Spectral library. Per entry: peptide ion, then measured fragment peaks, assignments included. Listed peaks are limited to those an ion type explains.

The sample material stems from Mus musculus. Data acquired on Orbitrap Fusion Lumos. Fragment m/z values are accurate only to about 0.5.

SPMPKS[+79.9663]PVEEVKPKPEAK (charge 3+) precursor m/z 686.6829
129.19: 999 y1-H2O
147.08: 169 y1
157.06: 249 a2
185.20: 340 b2
201.17: 168 y2-NH3
218.18: 411 y2
298.19: 302 b3-H2O
316.10: 125 b3
426.24: 112 y4-H2O
444.25: 502 y4
445.23: 151 y4 isotope
504.35: 98 y9-H2O++
523.19: 122 b5-H2O
541.30: 158 b5
569.02: 86 y10-H2O++
572.38: 76 y5
577.90: 101 y10++
651.37: 122 y6-H2O
669.38: 601 y6
670.39: 216 y6 isotope
676.17: 71 y12++
710.60: 235 y13-H3PO4++
797.51: 180 y7
798.49: 90 y7 isotope
823.54: 121 y14++
1154.70: 100 y10
1350.79: 98 y12
1419.88: 96 y13-H3PO4
Match probability: 0.99